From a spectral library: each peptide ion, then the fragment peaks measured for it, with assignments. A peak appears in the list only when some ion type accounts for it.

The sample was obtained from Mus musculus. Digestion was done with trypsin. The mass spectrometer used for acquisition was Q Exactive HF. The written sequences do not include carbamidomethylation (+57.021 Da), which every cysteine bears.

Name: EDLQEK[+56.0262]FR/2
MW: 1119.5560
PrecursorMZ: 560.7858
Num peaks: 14
84.045 21 Imm-E-18
86.097 100 Imm-L/I
101.071 10 Imm-Q
102.056 10 a1
120.081 18 Imm-F
175.119 29 y1
217.082 11 a2
227.067 23 b2-18
245.077 26 b2
322.186 23 y2
506.307 44 y3
635.347 73 y4
763.407 26 y5
876.492 15 y6
Certainty: 90%

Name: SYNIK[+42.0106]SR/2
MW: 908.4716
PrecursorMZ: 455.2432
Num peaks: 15
86.097 6 Imm-L/I
87.056 17 Imm-N
126.092 9 Imm-K(ac)-17
136.076 22 Imm-Y
175.119 6 y1
223.108 100 a2
251.105 10 b2
262.151 9 y2
278.114 3 YN internal
365.144 3 b3
415.230 4 y3-17
432.257 26 y3
545.342 17 y4
642.356 8 y5-17
659.384 46 y5
Certainty: 99%

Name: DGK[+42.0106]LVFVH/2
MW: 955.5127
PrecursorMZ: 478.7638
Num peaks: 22
72.082 6 Imm-V
86.097 17 Imm-L/I
88.040 11 a1
110.072 26 Imm-H
120.081 14 Imm-F
126.092 100 Imm-K(ac)-17
143.118 5 Imm-K(ac)
145.061 4 a2
156.077 92 y1
185.165 7 LV-28 internal
213.160 11 LV internal
228.136 4 GK[+42.0106] internal
237.135 4 y2-18
247.143 6 VF internal
255.146 28 y2
284.196 6 K[+42.0106]L internal
325.151 18 b3-18
343.161 56 b3
360.228 20 LVF internal
402.214 19 y3
501.280 12 y4
614.365 11 y5
Certainty: 99%